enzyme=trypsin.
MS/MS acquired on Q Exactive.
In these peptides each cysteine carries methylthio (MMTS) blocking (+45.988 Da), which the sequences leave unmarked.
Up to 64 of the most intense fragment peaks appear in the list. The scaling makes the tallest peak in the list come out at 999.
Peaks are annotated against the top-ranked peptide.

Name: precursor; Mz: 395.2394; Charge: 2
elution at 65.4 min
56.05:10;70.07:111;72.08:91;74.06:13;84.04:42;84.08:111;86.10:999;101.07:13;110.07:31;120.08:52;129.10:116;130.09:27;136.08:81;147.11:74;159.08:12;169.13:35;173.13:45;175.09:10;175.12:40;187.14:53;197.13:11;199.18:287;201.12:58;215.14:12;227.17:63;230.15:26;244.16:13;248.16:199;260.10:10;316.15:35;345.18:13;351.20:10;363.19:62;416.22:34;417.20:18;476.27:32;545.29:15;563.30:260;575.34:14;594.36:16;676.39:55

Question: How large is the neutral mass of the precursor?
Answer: In daltons, 788.464, from (m/z − 1.00728) × 2.

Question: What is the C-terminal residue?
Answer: Residue: lysine (K).

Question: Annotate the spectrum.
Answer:
m/z 147.11: y1
m/z 248.16: y2
m/z 363.19: y3
m/z 476.27: y4
m/z 563.30: y5
m/z 676.39: y6
m/z 227.17: b2
m/z 129.10: y1-H2O
m/z 130.09: y1-NH3
m/z 230.15: y2-H2O
m/z 345.18: y3-H2O
m/z 545.29: y5-H2O
m/z 199.18: a2
m/z 173.13: internal-LS-CO
m/z 201.12: internal-LS
m/z 316.15: internal-SID
m/z 417.20: internal-SIDT
m/z 74.06: Imm-T
m/z 84.08: Imm-K-NH3
m/z 86.10: Imm-L/I

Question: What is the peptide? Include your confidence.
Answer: LLSIDTK (confidence 99%)

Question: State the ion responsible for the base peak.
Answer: m/z 86.10 = Imm-L/I; the immonium ion of leucine or isoleucine.